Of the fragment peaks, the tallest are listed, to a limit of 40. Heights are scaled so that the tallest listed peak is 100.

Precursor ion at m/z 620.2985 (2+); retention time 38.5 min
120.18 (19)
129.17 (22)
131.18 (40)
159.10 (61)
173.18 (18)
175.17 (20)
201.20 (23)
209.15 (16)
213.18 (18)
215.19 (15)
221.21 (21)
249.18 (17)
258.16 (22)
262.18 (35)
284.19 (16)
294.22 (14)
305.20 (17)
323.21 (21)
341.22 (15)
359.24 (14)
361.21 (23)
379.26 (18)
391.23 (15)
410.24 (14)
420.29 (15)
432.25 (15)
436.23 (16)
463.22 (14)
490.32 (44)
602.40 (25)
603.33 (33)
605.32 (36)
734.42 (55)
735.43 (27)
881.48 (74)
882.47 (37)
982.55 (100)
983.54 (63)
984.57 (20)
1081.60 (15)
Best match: SAVTFEDVESR - confident, 99%
Modifications: none | Formula: C52H82N14O21 | Error: +3.7 ppm | Source protein: Uncharacterized protein (Tb05.1P6.770, Q57ZP7) | Residues: 311-321 | Species: Trypanosoma brucei
Peaks accounted for: 175.17 y1, 262.18 y2, 391.23 y3, 490.32 y4, 605.32 y5, 734.42 y6, 881.48 y7, 982.55 y8, 1081.60 y9, 159.10 b2, 258.16 b3, 359.24 b4, 294.22 y5-H2O++, 432.25 y7-H2O++, 341.22 b4-H2O, 131.18 a2, 120.18 immonium F, 735.43 y6 13C, 882.47 y7 13C, 983.54 y8 13C

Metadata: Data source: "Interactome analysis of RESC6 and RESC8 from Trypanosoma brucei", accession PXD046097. The biological source of the sample is Trypanosoma brucei. Biotin labelling (100 µM, 20 min), mitochondrial isolation, streptavidin bead pulldown, SDS-aided on-bead precipitation and trypsin digestion; nano-LC on a 65 cm CSH C18 column, Orbitrap Fusion Lumos, DDA with HCD and ion trap MS2. Recorded for this sample: strain: procyclic form 29-13; material: mitochondrial extract; extract: streptavidin pulldown of biotinylated proteins; genotype: RESC8-TurboID, RESC14 RNAi. Proteins were digested with trypsin. The peptide ions were fragmented by HCD; the mass spectrometer was Orbitrap Fusion Lumos. The fragment scans are low resolution (about ±0.5 m/z).